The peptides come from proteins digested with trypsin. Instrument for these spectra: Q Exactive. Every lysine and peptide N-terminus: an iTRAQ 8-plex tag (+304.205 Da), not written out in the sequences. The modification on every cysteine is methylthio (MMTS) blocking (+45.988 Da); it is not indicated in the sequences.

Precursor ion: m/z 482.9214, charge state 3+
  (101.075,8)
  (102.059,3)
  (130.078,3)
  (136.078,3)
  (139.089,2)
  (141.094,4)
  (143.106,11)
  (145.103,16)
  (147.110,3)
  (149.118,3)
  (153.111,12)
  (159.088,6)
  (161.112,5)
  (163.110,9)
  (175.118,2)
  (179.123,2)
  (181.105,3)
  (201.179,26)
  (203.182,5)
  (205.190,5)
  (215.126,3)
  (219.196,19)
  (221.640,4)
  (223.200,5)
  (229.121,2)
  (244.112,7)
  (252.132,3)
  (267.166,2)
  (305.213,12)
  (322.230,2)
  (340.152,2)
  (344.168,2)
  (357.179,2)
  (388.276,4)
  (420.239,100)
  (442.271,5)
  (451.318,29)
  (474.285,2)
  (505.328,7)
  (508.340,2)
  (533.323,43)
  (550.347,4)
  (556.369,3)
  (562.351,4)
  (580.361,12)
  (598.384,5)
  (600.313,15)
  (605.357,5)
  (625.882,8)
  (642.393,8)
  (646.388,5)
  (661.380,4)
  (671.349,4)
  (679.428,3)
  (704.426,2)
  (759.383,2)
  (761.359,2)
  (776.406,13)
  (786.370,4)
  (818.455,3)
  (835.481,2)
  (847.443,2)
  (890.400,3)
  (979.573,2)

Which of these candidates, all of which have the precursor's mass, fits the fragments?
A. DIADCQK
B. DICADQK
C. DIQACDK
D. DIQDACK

D.

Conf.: 99%
Fragment matches:
ion	m/z
y1	451.318
y2	600.313
y3	671.349
y4	786.370
b1	420.239
b2	533.323
b3	661.380
b4	776.406
b5	847.443
b4-NH3	759.383
a2	505.328
int(IQD)	357.179
intact tag	305.213